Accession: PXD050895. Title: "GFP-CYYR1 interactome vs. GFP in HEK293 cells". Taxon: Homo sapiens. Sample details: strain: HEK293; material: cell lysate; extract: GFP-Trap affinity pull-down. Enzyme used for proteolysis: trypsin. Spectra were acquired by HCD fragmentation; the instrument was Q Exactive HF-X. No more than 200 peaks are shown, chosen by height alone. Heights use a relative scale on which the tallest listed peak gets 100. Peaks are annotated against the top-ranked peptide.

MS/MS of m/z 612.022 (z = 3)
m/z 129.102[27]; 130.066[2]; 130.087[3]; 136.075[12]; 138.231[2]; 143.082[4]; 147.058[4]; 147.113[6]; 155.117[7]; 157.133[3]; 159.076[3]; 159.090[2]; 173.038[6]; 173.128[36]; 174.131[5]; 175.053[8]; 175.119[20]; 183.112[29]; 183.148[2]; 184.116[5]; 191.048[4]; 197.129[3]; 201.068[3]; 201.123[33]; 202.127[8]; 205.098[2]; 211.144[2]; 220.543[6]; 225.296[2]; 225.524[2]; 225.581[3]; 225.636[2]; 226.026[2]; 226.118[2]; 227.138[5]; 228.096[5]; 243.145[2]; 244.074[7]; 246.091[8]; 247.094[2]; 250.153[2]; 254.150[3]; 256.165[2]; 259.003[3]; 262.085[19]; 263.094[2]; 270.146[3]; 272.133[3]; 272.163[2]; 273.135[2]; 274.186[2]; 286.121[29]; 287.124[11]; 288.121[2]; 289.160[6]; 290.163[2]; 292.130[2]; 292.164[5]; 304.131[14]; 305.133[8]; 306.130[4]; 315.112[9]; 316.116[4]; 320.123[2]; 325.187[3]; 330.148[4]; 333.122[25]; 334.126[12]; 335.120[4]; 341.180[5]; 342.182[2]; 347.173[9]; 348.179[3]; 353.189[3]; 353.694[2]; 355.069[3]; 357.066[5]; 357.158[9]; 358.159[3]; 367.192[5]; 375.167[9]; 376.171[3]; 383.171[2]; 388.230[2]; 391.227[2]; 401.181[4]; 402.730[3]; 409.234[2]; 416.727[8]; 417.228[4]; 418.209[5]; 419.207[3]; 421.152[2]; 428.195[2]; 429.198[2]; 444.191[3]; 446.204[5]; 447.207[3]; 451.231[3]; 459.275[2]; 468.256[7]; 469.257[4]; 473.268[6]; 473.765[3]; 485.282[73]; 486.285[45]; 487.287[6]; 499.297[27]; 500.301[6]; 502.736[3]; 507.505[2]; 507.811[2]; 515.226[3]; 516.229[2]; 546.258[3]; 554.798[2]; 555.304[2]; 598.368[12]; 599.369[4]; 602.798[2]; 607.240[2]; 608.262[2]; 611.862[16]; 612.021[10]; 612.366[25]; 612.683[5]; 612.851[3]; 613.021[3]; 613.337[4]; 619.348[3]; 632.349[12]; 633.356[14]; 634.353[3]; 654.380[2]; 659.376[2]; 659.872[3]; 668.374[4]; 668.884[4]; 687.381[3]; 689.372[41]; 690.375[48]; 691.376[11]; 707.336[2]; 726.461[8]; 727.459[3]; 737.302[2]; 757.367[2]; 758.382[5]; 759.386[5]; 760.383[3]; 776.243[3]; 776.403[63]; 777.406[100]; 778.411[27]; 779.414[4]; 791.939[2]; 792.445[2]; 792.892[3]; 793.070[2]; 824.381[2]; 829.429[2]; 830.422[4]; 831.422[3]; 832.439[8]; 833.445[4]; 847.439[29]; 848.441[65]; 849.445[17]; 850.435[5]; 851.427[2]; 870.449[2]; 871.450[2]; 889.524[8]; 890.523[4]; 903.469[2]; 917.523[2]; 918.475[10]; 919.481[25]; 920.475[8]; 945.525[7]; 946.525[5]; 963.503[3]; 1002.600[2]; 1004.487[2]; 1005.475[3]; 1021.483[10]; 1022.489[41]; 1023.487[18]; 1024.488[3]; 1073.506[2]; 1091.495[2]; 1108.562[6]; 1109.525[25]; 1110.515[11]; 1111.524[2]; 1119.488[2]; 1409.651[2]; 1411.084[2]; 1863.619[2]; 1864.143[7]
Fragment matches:
- 136.075: imm. Y
- 175.119: y1
- 250.153: y4^2+
- 274.186: y2
- 367.192: b5^2+
- 416.727: b6^2+
- 417.228: b6^2+ M+1
- 473.268: b7^2+
- 473.765: b7^2+ M+1
- 499.297: y4
- 500.301: y4 M+1
- 554.798: b8^2+
- 555.304: b8^2+ M+1
- 598.368: y5
- 599.369: y5 M+1
- 612.021: precursor^3+
- 659.376: b10-H2O^2+
- 659.872: b10-NH3^2+
- 726.461: y6
- 727.459: y6 M+1
- 832.439: b6
- 833.445: b6 M+1
- 889.524: y7
- 890.523: y7 M+1
- 917.523: precursor^2+
- 945.525: b7
- 946.525: b7 M+1
- 1002.600: y8
Shortlist:
1. HYRLYVIYKVPQVR - highly likely, 90%
Modifications: none; Chemical formula: C88H136N24O19; Bond coverage: 8 of 13; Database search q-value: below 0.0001; Source protein: U2 small nuclear ribonucleoprotein A' (SNRPA1, P09661); Organism: Homo sapiens